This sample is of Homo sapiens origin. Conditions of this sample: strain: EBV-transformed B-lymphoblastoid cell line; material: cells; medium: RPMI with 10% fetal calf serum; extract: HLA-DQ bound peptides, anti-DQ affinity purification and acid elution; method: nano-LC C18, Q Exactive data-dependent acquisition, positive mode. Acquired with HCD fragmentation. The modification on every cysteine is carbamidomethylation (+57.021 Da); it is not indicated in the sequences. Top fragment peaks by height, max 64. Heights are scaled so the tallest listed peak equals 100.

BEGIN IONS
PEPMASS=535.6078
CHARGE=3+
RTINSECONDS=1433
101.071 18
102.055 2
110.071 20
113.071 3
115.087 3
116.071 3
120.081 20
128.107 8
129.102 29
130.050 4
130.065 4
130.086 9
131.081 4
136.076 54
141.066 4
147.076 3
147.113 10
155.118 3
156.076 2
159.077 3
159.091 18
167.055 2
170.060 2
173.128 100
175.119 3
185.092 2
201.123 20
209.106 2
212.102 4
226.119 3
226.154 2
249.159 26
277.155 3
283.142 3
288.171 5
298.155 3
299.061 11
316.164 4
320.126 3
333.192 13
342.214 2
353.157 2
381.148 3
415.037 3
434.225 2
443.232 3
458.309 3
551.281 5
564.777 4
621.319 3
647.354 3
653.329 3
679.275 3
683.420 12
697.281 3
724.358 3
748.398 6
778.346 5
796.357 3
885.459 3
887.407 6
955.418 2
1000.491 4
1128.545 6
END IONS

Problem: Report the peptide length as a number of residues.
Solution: Its length is 14 residues.

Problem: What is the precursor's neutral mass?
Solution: Result 1603.802 Da; calc: (m/z − 1.00728) × 3.

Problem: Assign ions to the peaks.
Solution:
147.11 y1+
333.19 y2+
647.35 y5+
748.40 y6+
885.46 y7+
443.23 y7++
1128.55 y10+
564.78 y10++
621.32 y11++
201.12 b2+
129.10 y1-H2O+
130.09 y1-NH3+
316.16 y2-NH3+
434.23 y7-H2O++
173.13 a2+
249.16 int(YI-CO)
277.16 int(YI)
353.16 int(HTN)
110.07 imm(H)
136.08 imm(Y)
159.09 imm(W)

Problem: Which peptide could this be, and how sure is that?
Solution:
#1 TVYIGDAHTNTVWK - 0.99

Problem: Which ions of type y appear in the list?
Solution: y1, y2, y5, y6, y7, y10 and y11.

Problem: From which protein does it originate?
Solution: Peptidyl-glycine alpha-amidating monooxygenase (PAM, P19021), residues 792 to 805.